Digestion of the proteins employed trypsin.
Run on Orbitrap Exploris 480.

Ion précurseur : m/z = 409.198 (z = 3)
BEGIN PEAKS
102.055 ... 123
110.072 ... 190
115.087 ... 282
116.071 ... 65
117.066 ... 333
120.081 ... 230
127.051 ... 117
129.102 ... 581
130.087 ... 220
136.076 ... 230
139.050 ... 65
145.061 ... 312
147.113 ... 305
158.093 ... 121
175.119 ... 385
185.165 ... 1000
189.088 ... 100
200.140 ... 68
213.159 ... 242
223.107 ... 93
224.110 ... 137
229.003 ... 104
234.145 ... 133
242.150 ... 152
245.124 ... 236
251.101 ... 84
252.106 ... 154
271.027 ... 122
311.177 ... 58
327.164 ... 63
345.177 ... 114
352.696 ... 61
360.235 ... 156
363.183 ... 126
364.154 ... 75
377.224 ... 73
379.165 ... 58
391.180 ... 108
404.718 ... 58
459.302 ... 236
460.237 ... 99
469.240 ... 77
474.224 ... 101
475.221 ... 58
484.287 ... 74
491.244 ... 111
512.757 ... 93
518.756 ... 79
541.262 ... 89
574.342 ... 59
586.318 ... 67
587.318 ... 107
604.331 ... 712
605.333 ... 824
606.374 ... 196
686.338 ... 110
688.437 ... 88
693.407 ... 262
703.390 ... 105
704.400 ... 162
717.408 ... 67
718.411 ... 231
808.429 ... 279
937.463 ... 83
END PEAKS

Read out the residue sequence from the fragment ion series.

Charge 3+ and m/z 409.198 put the neutral mass of the precursor at 1224.572 Da.

y ions, from the C-terminus, starting at water plus a proton (19.018):
y1 175.119: +156.101 = R
y2 360.235: +185.116 = K(+57.02)
y3 459.302: +99.067 = V
y4 606.374: +147.072 = F
y5 693.407: +87.033 = S
y6 808.429: +115.022 = D
y7 937.463: +129.034 = E
Spacing between the final y ion and MH+: 288.12 = perhaps C(+57.02) + K (order unknown)

The steps fix {288.12}EDSFVK(cam)R, where a mass stands for residues that they leave open.

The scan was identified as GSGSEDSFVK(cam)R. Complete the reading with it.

- GSGS: calculated 288.107, observed 288.12
Calculated mass 1224.573 Da; observed 1224.572 Da.

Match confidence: 0.90
Labelled peaks: 102.055 [immonium E], 117.066 [a2+], 120.081 [immonium F], 127.051 [b2-H2O+], 145.061 [b2+], 158.093 [y1-NH3+], 175.119 [y1+], 360.235 [y2+], 404.718 [y6++], 459.302 [y3+], 460.237 [y7-H2O++], 469.240 [y7++], 512.757 [y8++], 541.262 [y9++], 606.374 [y4+], 693.407 [y5+], 808.429 [y6+], 937.463 [y7+]